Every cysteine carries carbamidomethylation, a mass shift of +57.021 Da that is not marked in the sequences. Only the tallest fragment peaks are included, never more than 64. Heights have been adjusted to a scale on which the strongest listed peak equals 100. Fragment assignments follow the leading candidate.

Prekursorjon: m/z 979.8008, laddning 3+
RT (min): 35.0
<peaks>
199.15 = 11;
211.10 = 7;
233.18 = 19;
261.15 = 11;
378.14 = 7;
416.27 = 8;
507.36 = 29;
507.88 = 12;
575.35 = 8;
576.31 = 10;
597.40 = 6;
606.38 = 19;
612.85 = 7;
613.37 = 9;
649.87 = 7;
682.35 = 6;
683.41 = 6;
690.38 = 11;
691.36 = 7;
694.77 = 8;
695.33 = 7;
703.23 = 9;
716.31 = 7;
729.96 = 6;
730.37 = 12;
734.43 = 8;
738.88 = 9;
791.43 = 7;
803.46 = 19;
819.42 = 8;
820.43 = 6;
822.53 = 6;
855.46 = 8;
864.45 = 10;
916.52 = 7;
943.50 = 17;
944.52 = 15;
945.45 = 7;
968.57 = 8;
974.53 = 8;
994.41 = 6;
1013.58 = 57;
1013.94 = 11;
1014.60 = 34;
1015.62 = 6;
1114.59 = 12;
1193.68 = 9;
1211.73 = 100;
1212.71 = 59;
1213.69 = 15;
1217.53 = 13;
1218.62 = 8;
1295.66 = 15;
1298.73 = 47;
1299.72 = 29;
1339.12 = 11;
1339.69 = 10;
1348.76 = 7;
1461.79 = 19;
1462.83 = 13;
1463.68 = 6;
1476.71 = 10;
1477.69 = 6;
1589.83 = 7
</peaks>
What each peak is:
575.35,y5
690.38,y6
803.46,y7
916.52,y8
1013.58,y9
507.36,y9(2+)
1114.59,y10
1211.73,y11
1298.73,y12
649.87,y12(2+)
1461.79,y13
1589.83,y15
968.57,y19(2+)
1339.12,y26(2+)
261.15,b2
734.43,b6
791.43,b7
1217.53,b12
1348.76,b13
703.23,b14(2+)
1476.71,b15
738.88,b15(2+)
1193.68,y11-H2O
716.31,b6-H2O
729.96,b15-H2O(2+)
233.18,a2
606.38,b5 or y11(2+)
691.36,y6 13C
1212.71,y11 13C
1218.62,b12 13C
1299.72,y12 13C
1462.83,y13 13C
1477.69,b15 13C
Proposed peptides:
1. IFDDDKGPNTGGMGAYSPTPIIDEDLAK (99%)
Modifications: none
Formula: C128H197N31O46S
Calculated monoisotopic mass: 2936.3750 Da
Bond coverage: 16 of 27
Protein match: Phosphoribosylamine--glycine ligase (purD, A9A4N7)
Position in protein: 214-241
Measured neutral mass: 2936.381 Da

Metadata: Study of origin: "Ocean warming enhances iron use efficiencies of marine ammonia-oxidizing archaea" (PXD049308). The sample was obtained from Nitrosopumilus maritimus SCM1. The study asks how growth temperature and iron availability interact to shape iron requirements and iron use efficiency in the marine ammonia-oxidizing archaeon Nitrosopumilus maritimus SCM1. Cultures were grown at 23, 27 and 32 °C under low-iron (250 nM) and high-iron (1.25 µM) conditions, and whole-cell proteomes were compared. Sample conditions: strain: SCM1; material: whole cells; medium: trace metal clean medium with 1 mM ammonia. The protease here was trypsin. Run on Orbitrap Fusion. The fragment scans are low resolution (about ±0.5 m/z).